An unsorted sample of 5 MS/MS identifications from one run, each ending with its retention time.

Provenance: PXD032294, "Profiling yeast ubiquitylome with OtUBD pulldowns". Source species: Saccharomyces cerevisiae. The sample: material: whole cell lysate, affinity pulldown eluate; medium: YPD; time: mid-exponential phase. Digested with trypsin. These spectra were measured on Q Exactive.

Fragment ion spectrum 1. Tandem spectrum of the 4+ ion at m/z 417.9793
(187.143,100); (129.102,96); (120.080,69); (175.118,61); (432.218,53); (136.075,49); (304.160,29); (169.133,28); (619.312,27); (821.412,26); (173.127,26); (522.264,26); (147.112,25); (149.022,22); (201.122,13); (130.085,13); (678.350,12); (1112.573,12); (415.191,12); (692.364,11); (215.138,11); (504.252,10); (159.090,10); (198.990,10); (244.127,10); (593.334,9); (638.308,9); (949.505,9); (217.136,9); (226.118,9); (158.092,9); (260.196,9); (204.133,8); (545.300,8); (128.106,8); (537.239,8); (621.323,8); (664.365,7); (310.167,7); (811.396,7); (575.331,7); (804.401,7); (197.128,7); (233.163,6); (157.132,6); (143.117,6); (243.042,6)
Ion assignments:
175.118: y1
304.160: y2
432.218: y3
545.300: y4
692.364: y5
821.412: y6
949.505: y7
1112.573: y8
678.350: y10²⁺
201.122: b2
158.092: y1-NH3
415.191: y3-NH3
173.127: a2
187.143: int. TI-CO
197.128: int. TI-H2O
215.138: int. TI
244.127: int. DK
120.080: immonium F
136.075: immonium Y
What it could be: {"VTIDKYKEFLQER": "secure"}
Eluted at 94.2 min

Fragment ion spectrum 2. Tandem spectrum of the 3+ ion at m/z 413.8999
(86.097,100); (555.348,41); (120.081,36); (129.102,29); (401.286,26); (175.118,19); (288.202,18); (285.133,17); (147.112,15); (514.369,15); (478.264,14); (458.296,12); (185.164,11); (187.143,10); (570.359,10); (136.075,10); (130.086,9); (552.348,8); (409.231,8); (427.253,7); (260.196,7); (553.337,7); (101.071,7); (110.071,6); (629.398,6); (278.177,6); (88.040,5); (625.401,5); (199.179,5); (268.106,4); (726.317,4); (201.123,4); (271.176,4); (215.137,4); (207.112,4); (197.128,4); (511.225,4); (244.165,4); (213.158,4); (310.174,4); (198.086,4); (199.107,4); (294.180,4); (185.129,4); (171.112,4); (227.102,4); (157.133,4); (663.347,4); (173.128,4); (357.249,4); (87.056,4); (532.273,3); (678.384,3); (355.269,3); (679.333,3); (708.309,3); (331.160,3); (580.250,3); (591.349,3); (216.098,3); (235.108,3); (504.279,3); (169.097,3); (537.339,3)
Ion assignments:
175.118: y1
288.202: y2
401.286: y3
514.369: y4
285.133: b2
511.225: b4
726.317: b6
271.176: y2-NH3
625.401: y5-NH3
580.250: b5-H2O
708.309: b6-H2O
198.086: int. SQ-H2O
199.107: int. PE-CO
216.098: int. SQ
227.102: int. PE
86.097: immonium L/I
101.071: immonium Q
110.071: immonium H
120.081: immonium F
What it could be: {"FHPESQLLLR": "secure"}
Eluted at 89.3 min

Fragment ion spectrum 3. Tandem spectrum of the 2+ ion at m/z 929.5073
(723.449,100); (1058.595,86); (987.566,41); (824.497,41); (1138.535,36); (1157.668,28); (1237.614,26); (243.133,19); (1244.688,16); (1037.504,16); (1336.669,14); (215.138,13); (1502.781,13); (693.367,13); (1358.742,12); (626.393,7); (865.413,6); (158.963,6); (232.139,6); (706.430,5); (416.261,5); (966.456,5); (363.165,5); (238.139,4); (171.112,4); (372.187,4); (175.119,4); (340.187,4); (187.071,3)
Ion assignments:
175.119: y1
416.261: y4
626.393: y6
723.449: y7
824.497: y8
987.566: y9
1058.595: y10
1157.668: y11
1244.688: y12
1358.742: y13
1502.781: y15
243.133: b2
706.430: y7-NH3
215.138: a2
171.112: int. IG
372.187: int. IGSN
What it could be: {"LEIGSNSVAYTPPIGAIR": "secure"}
Eluted at 125.2 min

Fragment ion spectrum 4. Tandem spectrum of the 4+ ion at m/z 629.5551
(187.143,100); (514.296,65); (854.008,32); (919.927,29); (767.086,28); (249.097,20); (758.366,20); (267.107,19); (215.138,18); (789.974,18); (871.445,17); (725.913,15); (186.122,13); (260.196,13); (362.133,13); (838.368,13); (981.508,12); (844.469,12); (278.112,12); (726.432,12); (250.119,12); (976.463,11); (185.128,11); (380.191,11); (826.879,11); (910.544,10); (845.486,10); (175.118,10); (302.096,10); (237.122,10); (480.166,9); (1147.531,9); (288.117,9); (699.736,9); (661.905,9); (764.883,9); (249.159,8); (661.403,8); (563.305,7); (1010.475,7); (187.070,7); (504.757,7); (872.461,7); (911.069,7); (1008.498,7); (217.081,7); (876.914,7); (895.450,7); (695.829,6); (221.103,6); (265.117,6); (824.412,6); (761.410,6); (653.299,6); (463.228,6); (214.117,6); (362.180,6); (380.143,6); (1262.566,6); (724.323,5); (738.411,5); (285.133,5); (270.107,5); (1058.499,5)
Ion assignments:
260.196: y2
563.305: y5
824.412: y7
895.450: y8
1010.475: y9
1147.531: y10
1262.566: y11
695.829: y12²⁺
826.879: y14²⁺
919.927: y16²⁺
976.463: y17²⁺
185.128: b2
What it could be: {"LADTYISVFDKDHDANFSSELK": "secure"}
Eluted at 123.6 min

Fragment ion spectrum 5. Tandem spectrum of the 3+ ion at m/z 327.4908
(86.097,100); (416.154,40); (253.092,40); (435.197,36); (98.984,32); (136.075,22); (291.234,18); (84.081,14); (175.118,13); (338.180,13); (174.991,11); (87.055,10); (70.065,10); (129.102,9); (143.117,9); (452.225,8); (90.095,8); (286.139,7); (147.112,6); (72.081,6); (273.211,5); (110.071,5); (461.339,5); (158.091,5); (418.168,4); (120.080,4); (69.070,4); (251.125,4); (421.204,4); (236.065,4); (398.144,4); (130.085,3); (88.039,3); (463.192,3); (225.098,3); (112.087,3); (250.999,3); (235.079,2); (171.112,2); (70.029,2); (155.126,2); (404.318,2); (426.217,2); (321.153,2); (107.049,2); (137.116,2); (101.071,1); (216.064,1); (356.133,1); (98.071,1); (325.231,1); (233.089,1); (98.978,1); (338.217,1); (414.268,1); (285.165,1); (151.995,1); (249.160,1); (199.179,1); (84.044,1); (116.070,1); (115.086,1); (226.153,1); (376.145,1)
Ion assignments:
175.118: y1
338.180: y2
452.225: y3
253.092: b2
416.154: b3
158.091: y1-NH3
321.153: y2-NH3
435.197: y3-NH3
235.079: b2-H2O
398.144: b3-H2O
88.039: a1
225.098: a2
86.097: immonium L/I
87.055: immonium N
110.071: immonium H
112.087: immonium R-NH3
136.075: immonium Y
What it could be: {"DHYLNYR": "probable"}
Eluted at 49.1 min